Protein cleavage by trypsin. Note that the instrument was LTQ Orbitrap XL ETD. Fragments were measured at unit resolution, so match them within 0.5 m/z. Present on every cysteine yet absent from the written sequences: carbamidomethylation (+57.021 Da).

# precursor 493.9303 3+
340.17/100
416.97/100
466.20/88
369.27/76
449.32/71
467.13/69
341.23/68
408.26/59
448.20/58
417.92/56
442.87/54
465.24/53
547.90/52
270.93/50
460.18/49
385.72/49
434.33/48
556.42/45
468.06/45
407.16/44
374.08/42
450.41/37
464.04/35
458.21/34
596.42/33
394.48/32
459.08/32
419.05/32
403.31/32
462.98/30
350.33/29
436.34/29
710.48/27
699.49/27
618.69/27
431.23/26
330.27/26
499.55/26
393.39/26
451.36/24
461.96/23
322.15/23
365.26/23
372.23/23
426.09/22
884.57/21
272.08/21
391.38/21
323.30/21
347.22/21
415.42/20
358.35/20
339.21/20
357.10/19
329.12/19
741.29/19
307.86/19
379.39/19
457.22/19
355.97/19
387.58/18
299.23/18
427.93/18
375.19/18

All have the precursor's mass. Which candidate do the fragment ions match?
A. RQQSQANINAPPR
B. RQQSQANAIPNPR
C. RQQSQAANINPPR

C
Count of matched b and y ions: 8 for A, 11 for B and 13 for C.

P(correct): 0.99
Peaks accounted for:
369.27 → y3
596.42 → y5
710.48 → y6
355.97 → y6^2+
391.38 → y7^2+
699.49 → b6
350.33 → b6^2+
385.72 → b7^2+
884.57 → b8
442.87 → b8^2+
499.55 → b9^2+
556.42 → b10^2+
465.24 → y4-H2O